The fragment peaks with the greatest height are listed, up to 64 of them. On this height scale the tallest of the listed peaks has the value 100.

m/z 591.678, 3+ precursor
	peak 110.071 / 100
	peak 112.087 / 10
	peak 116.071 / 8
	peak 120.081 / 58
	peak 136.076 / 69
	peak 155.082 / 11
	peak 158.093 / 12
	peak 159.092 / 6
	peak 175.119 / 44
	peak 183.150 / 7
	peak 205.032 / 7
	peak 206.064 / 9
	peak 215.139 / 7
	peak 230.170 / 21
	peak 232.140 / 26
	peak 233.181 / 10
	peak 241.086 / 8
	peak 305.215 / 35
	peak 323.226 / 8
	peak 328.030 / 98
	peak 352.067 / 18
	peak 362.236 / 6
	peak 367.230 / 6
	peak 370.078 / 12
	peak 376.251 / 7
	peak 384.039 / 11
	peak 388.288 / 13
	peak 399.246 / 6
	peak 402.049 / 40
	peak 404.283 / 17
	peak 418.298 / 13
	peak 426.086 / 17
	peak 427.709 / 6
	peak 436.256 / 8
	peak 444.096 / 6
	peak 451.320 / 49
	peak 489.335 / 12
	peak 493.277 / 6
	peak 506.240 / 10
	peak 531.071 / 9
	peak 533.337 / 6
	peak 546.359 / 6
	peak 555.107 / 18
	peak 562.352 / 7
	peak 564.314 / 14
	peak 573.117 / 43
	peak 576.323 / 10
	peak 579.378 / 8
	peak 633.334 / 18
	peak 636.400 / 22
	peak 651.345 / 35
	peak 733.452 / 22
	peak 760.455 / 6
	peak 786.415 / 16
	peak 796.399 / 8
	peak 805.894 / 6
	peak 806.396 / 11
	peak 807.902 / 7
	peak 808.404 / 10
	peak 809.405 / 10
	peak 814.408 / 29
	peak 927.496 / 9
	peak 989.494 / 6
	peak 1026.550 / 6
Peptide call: [+304.2071]-GMASYLLPGQK[+304.2071] (prob. 0.99)
Modifications: a TMTpro tag on the N-terminus and a TMTpro tag on K11
Calculated monoisotopic mass: 1772.0152 Da
Explained intensity: 31%
Backbone bonds with an ion: 10 of 10
Taxon: Homo sapiens
Neutral mass: 1772.012 Da
Matched peaks: 136.076 -> immonium Y, 305.215 -> whole tag, 362.236 -> b1+, 367.230 -> y4++, 451.320 -> y1+, 493.277 -> b2+, 562.352 -> y2-NH3+, 564.314 -> b3+, 579.378 -> y2+, 633.334 -> b4-H2O+, 636.400 -> y3+, 651.345 -> b4+, 733.452 -> y4+, 786.415 -> a5+, 796.399 -> b5-H2O+, 814.408 -> b5+, 927.496 -> b6+

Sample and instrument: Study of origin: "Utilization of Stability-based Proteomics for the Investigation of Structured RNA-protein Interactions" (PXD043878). The biological source of the sample is Homo sapiens. The protease here was trypsin. The fragmentation method was HCD, and the measurements were made on Orbitrap Exploris 480.